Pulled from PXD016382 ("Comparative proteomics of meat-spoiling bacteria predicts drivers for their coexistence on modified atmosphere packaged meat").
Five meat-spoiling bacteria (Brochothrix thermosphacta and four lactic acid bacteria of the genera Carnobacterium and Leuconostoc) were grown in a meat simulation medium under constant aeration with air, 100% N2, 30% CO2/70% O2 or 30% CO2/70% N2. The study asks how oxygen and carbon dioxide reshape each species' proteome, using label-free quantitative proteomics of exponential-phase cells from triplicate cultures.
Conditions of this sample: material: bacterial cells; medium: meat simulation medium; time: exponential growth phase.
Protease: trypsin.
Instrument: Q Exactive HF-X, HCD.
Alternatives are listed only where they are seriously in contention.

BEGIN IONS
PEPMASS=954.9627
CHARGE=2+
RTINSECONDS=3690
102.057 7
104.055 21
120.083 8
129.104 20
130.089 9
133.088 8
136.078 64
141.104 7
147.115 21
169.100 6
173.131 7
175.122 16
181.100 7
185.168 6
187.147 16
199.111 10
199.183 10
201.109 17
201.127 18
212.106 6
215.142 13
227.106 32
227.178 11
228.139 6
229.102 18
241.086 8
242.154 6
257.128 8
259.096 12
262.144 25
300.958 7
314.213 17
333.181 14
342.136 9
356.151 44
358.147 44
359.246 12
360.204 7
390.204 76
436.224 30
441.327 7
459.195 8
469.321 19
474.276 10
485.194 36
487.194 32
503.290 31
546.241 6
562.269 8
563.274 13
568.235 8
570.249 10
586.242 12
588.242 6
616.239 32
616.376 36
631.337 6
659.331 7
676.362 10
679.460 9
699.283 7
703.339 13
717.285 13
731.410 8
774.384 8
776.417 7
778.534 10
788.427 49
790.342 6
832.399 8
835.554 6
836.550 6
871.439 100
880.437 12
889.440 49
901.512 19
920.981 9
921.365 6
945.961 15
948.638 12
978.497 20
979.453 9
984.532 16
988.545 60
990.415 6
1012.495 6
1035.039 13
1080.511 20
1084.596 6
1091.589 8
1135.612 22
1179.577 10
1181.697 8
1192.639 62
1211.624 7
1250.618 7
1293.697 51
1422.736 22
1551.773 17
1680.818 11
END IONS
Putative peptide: MPEEETGFSLGDLLGADK
Probability correct: 0.99
Modifications: none; Formula: C82H129N19O31S; Calculated mass: 1907.8823 Da; Matched intensity: 60%; Cleavages seen: 17 of 17; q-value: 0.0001; Protein: 30S ribosomal protein S1 (rpfA, A0A1D2LUN4)
Fragment assignments: 147.115 y1+ +K; 262.144 y2+ +D; 333.181 y3+ +A; 390.204 y4+ +G; 503.290 y5+ +L; 616.376 y6+ +L; 731.410 y7+ +D; 788.427 y8+ +G; 901.512 y9+ +L; 988.545 y10+ +S; 1135.612 y11+ +F; 1192.639 y12+ +G; 1293.697 y13+ +T; 1422.736 y14+ +E; 1551.773 y15+ +E; 1680.818 y16+ +E; 889.440 y17++ +P; 229.102 b2+ +MP; 358.147 b3+ +E; 487.194 b4+ +E; 616.239 b5+ +E; 717.285 b6+ +T; 129.104 y1-H2O+; 130.089 y1-NH3+; 832.399 y16-NH3++; 880.437 y17-H2O++; 201.109 a2+; 459.195 a4+; 588.242 a5+; 945.961 parent-H2O++; 173.131 internal SL-CO; 199.111 internal PE-CO; 199.183 internal LL-CO; 201.127 internal SL; 227.106 internal PE; 227.178 internal LL; 241.086 internal EE-H2O; 242.154 internal LGA; 259.096 internal EE; 356.151 internal PEE; 485.194 internal PEEE; 586.242 internal PEEET; 102.057 Imm-E; 104.055 Imm-M; 120.083 Imm-F